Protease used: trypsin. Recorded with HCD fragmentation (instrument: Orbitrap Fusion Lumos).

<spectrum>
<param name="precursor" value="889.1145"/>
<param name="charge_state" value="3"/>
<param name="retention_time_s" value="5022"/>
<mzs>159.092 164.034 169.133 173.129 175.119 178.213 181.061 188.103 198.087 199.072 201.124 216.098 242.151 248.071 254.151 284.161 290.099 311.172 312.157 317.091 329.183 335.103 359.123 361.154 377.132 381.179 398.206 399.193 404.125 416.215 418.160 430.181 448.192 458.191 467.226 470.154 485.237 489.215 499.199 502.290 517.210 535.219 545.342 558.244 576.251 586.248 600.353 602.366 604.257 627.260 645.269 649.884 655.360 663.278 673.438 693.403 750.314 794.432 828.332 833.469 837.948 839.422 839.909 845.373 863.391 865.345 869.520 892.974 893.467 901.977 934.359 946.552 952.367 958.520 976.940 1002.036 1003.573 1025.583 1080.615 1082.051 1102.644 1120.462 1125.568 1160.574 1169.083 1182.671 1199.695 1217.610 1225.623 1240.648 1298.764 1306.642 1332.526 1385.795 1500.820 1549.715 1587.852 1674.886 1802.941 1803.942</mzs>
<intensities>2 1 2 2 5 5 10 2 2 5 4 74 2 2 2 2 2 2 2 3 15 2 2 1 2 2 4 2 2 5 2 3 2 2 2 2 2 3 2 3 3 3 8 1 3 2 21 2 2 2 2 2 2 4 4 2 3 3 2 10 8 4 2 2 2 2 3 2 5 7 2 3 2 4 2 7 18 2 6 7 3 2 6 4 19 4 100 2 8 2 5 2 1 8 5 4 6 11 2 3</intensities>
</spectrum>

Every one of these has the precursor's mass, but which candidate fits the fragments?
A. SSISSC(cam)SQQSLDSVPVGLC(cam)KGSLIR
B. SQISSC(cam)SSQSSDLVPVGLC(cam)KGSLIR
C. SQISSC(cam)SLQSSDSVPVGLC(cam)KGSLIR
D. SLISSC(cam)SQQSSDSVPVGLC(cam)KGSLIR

Answer: C
Count of matched b and y ions: 15 for A, 23 for B, 33 for C and 23 for D.

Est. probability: 99%
Explained peaks: 173.129 internal IS-28, 175.119 y1, 188.103 a2, 198.087 b2-18, 199.072 b2-17, 201.124 internal IS, 216.098 b2, 242.151 internal QI, 248.071 internal SC(cam), 254.151 internal PVG, 284.161 internal SVP, 290.099 internal SSD, 311.172 b3-18, 312.157 b3-17, 317.091 internal SSC(cam)-18, 329.183 b3, 335.103 internal SSC(cam), 361.154 internal C(cam)SL, 377.132 internal SSDS, 398.206 b4-18, 416.215 b4, 418.160 internal QSSD, 485.237 b5-18, 489.215 internal C(cam)SLQ, 502.290 y9^2, 545.342 y5, 600.353 y11^2, 645.269 b6-18, 649.884 y12^2, 655.360 internal PVGLC(cam)K, 663.278 b6, 673.438 y6, 693.403 y13^2, 750.314 b7, 794.432 y15^2, 833.469 y7, 837.948 y16^2, 863.391 b8, 892.974 y17-18^2, 893.467 y17-17^2, 901.977 y17^2, 946.552 y8, 958.520 y18^2, 1002.036 y19^2, 1003.573 y9, 1082.051 y20^2, 1102.644 y10, 1125.568 y21^2, 1160.574 y22-17^2, 1169.083 y22^2, 1182.671 y11-17, 1199.695 y11, 1225.623 y23^2, 1298.764 y12, 1385.795 y13, 1500.820 y14, 1587.852 y15, 1674.886 y16, 1802.941 y17, 1803.942 y17 isotope